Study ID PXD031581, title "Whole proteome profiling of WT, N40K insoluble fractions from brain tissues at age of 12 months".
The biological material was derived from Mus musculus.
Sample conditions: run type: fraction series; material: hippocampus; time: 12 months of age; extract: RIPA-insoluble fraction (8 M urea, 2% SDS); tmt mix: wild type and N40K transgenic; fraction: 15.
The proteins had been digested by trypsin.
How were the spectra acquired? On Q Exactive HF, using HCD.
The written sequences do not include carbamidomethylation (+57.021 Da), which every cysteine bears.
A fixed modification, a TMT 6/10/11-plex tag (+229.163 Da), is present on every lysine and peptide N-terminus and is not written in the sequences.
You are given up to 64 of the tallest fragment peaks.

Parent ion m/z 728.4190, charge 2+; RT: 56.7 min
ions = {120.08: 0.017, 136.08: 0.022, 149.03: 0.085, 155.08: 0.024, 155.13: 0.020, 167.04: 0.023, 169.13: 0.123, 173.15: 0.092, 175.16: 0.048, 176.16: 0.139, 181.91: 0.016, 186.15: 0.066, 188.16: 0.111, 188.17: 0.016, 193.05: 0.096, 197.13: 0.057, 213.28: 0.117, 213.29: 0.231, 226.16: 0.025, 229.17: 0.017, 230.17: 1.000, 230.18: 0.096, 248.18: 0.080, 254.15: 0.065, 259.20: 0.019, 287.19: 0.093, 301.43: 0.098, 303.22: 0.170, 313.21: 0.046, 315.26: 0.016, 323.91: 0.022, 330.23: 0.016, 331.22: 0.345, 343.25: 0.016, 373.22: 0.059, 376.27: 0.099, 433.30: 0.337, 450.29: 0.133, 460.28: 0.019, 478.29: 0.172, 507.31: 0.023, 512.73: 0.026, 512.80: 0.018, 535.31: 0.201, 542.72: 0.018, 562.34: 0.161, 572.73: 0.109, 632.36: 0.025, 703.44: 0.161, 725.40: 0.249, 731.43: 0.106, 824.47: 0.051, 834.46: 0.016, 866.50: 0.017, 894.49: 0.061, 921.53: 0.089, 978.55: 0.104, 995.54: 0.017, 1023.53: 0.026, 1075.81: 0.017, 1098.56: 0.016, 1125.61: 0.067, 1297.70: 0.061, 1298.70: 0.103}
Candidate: TFGPVYEGK
Reliability: 0.99
Share of listed intensity explained: 66% | Bonds covered: 8 of 8 | Protein: ATP-dependent RNA helicase DDX50 (Ddx50, Q99MJ9) | Protein's organism: Mus musculus | Order taken from the database: none
Identified fragments: 376.27 [y1+] | 433.30 [y2+] | 562.34 [y3+] | 725.40 [y4+] | 824.47 [y5+] | 921.53 [y6+] | 978.55 [y7+] | 1125.61 [y8+] | 331.22 [b1+] | 478.29 [b2+] | 535.31 [b3+] | 632.36 [b4+] | 731.43 [b5+] | 894.49 [b6+] | 1023.53 [b7+] | 460.28 [b2-H2O+] | 303.22 [a1+] | 450.29 [a2+] | 507.31 [a3+] | 703.44 [a5+] | 866.50 [a6+] | 995.54 [a7+] | 155.08 [internal-GP] | 169.13 [internal-PV-CO] | 197.13 [internal-PV] | 254.15 [internal-GPV] | 120.08 [imm F] | 136.08 [imm Y] | 230.17 [tag ion]